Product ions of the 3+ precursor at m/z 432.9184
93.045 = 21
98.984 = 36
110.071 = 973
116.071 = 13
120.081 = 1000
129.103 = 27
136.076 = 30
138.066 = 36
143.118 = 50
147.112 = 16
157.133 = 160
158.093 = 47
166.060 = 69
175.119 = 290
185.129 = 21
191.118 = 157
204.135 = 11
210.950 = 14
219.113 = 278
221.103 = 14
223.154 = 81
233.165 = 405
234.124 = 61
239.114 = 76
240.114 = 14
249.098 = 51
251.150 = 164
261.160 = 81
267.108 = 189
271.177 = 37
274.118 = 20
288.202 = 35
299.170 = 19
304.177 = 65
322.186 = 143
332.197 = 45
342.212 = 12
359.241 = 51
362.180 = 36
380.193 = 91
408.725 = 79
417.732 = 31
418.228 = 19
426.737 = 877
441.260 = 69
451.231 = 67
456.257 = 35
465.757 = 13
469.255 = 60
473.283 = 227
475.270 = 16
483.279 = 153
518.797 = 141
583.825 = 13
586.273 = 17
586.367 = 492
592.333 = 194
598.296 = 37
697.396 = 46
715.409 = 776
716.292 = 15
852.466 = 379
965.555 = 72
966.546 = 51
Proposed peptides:
1. IFALHELNALR	0.99
Elemental formula: C60H97N17O15
Mass error: -1.3 ppm
Matched intensity: 91%
Bond coverage: 10 of 10
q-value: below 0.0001
Protein: DUF523 and DUF1722 domain-containing protein (A6E75_16835, A0A2T9QEE7)
Organism: Salmonella enterica
Observed mass: 1295.733 Da
Identified fragments:
120.081	immonium F
110.071	immonium H
426.737	y7^2
715.409	y6
586.367	y5
233.165	a2
852.466	y7
175.119	y1
219.113	internal FA
473.283	y4
592.333	y10^2
267.108	internal HE
251.150	internal LH
157.133	internal AL-CO
191.118	internal FA-CO
483.279	y8^2
322.186	internal ALH
518.797	y9^2
380.193	internal LHE
223.154	internal LH-CO
261.160	b2
239.114	internal HE-CO
965.555	y8
451.231	internal ALHE
469.255	internal FALH
359.241	y3
249.098	internal HE-H2O
158.093	y1-NH3
697.396	y6-H2O
332.197	b3
271.177	y2-NH3
362.180	internal LHE-H2O
456.257	y4-NH3
288.202	y2
417.732	y7-H2O^2
185.129	internal AL
418.228	y7-NH3^2
299.170	internal LNA
583.825	y10-NH3^2
342.212	y3-NH3

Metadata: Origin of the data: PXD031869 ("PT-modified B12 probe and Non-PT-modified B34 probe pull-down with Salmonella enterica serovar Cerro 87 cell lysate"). Species: Salmonella enterica subsp. enterica serovar Cerro. Conditions of this sample: strain: Cerro 87; material: cell lysate pull-down; medium: LB; treatment: PT-modified DNA probe B12 pull-down. Digestion: trypsin. Data were collected on Q Exactive.